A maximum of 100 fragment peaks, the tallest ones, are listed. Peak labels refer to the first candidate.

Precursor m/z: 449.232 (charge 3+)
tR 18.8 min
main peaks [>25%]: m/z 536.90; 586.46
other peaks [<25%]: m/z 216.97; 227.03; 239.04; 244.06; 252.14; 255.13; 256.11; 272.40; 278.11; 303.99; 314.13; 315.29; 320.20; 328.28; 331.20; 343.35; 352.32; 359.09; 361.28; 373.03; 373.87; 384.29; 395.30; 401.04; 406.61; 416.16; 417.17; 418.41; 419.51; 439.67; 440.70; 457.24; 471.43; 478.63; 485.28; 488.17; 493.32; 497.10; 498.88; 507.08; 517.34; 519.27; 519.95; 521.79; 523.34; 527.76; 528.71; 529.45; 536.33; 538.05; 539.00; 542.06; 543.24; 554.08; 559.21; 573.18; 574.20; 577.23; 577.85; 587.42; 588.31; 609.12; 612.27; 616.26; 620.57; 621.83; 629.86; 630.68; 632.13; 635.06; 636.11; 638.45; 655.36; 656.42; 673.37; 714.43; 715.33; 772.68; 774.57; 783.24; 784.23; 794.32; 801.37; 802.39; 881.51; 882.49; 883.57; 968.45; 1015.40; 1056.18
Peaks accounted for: y2 +PR at 272.40, y4 +AQ at 471.43, y6 +PS at 655.36, y6++ at 328.28, y7++ +R at 406.61, y9++ +SS at 493.32, y10++ +S at 536.90, y12++ +SV at 629.86, y11++ or b12++ at 586.46, y6 isotope at 656.42
Possible sequences:
* SSVSSSRPSAQPR (very strong, 99%)
Modifications: none | Elemental formula: C53H92N20O21 | Calculated mass: 1344.6746 Da | Explained intensity: 52% | Bond coverage: 7 of 12 | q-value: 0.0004 | Neutral mass: 1344.674 Da | Stretches of unproven order: S2-V3, P8-S9, A10-Q11, P12-R13

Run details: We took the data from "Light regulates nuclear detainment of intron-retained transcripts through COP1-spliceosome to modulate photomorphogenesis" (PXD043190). The biological source of the sample is Arabidopsis thaliana. Sample details: genotype: DCS6 overexpression (YFP tag); treatment: immunoprecipitation bait DCS6 (YFP tag). Digestion enzyme: trypsin. The mass spectrometer used was Orbitrap Fusion, with HCD as the fragmentation method. The fragment scans are low resolution (about ±0.5 m/z).